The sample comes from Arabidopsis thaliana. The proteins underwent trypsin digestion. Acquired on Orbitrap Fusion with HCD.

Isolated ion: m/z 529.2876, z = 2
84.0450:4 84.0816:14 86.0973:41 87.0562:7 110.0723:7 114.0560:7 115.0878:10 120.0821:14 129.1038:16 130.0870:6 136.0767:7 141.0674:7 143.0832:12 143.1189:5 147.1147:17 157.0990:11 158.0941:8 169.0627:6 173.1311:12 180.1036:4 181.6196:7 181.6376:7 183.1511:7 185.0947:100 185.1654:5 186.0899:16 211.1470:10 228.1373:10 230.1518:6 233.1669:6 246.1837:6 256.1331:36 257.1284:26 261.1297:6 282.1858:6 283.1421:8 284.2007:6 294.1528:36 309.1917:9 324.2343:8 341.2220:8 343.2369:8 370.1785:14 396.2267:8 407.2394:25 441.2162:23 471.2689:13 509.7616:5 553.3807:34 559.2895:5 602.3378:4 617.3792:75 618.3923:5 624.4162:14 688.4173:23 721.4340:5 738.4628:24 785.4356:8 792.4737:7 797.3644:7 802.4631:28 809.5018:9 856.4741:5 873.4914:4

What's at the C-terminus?
K = lysine.

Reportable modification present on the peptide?
Modified: yes (acetylation on the N-terminus and oxidation on M9).

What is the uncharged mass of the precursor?
M = (m/z − 1.00728) × 2 = 1056.561 Da.

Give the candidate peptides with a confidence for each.
[+42.0106]-AAANAPIIM[+15.9949]K
How sure: 0.99
Alternative assignments: none in contention

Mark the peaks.
y1+ at 147.11 | y2+ at 294.15 | y3+ at 407.24 | y5+ at 617.38 | y5++ at 309.19 | y6+ at 688.42 | y7+ at 802.46 | y8+ at 873.49 | b1+ at 114.06 | b2+ at 185.09 | b3+ at 256.13 | b4+ at 370.18 | b5+ at 441.22 | y1-H2O+ at 129.10 | y1-NH3+ at 130.09 | y2-CH4SO+ at 230.15 | y3-CH4SO+ at 343.24 | y5-CH4SO+ at 553.38 | y6-CH4SO+ at 624.42 | y7-CH4SO+ at 738.46 | y7-NH3+ at 785.44 | y8-CH4SO+ at 809.50 | y8-NH3+ at 856.47 | a2+ at 157.10 | a3+ at 228.14 | AA-CO internal at 115.09 | AA internal at 143.08 | AN-CO internal at 158.09 | PI-CO internal at 183.15 | AN internal at 186.09 | PI internal at 211.15 | AAN internal at 257.13 | IM[+15.9949] internal at 261.13 | API internal at 282.19 | NAP internal at 283.14 | PII internal at 324.23 | PIIM[+15.9949] internal at 471.27 | imm(K-NH3) at 84.08 | imm(L/I) at 86.10 | imm(N) at 87.06

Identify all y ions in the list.
y1, y2, y3, y5, y6, y7 and y8.

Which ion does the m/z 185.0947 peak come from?
m/z 185.0947 represents b2+, namely the first 2 residues (AA), charge 1+.